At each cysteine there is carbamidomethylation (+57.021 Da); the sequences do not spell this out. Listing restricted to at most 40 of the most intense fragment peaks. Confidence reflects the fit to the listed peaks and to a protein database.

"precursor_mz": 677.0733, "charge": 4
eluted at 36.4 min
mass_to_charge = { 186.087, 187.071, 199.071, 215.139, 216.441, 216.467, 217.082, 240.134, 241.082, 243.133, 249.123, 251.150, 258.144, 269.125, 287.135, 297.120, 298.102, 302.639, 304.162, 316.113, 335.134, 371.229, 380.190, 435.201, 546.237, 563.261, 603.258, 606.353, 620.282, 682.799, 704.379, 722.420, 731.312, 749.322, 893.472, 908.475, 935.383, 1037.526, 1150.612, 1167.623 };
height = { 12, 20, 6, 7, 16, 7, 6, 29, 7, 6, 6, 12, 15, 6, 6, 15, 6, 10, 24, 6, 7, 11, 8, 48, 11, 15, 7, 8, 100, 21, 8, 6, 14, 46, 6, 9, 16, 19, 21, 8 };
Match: GTVLLHTADELKEFSEGEEGQMER, 99%
PTMs: none | Calculated mass: 2704.2650 Da | Mass error: -0.3 ppm | Share of listed intensity explained: 80% | Backbone bonds with an ion: 13 of 23 | Species: Echinococcus multilocularis | Residues whose order the peaks leave open: G1-V3, L5-T7, A8-D9, K12-E13, F14-E16, G17-E18, E23-R24
Assigned peaks:
int. GQ 186.087
int. AD 187.071
int. SE-H2O 199.071
int. EL-CO 215.139
int. SE 217.082
b3-H2O+ 240.134
int. EL 243.133
int. LH 251.150
b3+ 258.144
y2-NH3+ 287.135
int. ADE-H2O 298.102
y2+ 304.162
int. ADE 316.113
b4+ 371.229
y3+ 435.201
y4-NH3+ 546.237
y4+ 563.261
y5-NH3+ 603.258
y5+ 620.282
b13++ 704.379
b7+ 722.420
y6-H2O+ 731.312
y6+ 749.322
b9+ 908.475
y8+ 935.383
b10+ 1037.526
b11+ 1150.612

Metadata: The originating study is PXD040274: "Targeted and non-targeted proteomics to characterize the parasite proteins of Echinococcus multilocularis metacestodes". The sample is from Echinococcus multilocularis. The study characterises the proteome of in vitro grown Echinococcus multilocularis metacestodes, comparing vesicle tissue, vesicle fluid and conditioned culture medium, plus vesicle fluid from infected mice, and uses targeted proteomics to follow uptake of HA-tagged antigen B subunits. Conditions of this sample: material: metacestode vesicle tissue; method: nanoLC C18, Q Exactive, data-dependent label-free. Proteins were digested with trypsin. Tandem mass spectra were obtained by HCD.